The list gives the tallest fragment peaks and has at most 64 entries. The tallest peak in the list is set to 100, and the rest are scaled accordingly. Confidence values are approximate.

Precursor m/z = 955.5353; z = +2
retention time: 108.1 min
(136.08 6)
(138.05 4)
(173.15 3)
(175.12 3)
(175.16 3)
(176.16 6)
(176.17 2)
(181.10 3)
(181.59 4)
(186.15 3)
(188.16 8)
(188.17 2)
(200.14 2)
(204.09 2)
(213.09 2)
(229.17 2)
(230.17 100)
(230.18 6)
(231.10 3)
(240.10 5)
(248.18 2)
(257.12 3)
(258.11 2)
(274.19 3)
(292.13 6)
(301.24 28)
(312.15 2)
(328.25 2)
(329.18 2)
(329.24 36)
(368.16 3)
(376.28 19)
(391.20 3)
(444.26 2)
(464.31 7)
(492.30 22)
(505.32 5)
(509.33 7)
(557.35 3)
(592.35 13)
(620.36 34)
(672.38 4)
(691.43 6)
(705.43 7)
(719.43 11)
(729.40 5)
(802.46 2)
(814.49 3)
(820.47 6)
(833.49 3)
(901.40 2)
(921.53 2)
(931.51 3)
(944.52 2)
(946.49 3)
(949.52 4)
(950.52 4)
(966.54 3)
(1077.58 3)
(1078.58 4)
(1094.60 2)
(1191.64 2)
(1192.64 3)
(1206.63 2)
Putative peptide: (+229.16)-VYQVTEQQISEK(+229.16) (confidence 0.99)
Elemental formula: C79[13C]8H142N18[15N]2O27; Theoretical neutral mass: 1909.0562 Da; Mass error: -0.1 ppm; Bond coverage: 11 of 11; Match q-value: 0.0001; Order not shown by the fragments: none
Fragment assignments:
- 136.08: imm. Y
- 213.09: internal-TE-H2O
- 230.17: tag ion
- 231.10: internal-TE
- 240.10: internal-EQ-H2O
- 257.12: internal-QQ
- 258.11: internal-EQ
- 292.13: internal-YQ
- 301.24: a(1)
- 329.18: internal-QVT
- 329.24: b(1)
- 376.28: y(1)
- 391.20: internal-YQV
- 464.31: a(2)
- 492.30: b(2)
- 505.32: y(2)
- 592.35: y(3)
- 620.36: b(3)
- 691.43: a(4)
- 705.43: y(4)
- 719.43: b(4)
- 802.46: b(5)-H2O
- 820.47: b(5)
- 833.49: y(5)
- 921.53: a(6)
- 931.51: b(6)-H2O
- 944.52: y(6)-NH3
- 949.52: b(6)
- 950.52: b(6) M+1
- 1077.58: b(7)
- 1078.58: b(7) M+1
- 1191.64: y(8)
- 1192.64: y(8) M+1

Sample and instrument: The origin of the sample is Sus scrofa domesticus. The enzyme used for digestion was trypsin. Note that the data were acquired on Orbitrap Fusion Lumos with HCD fragmentation.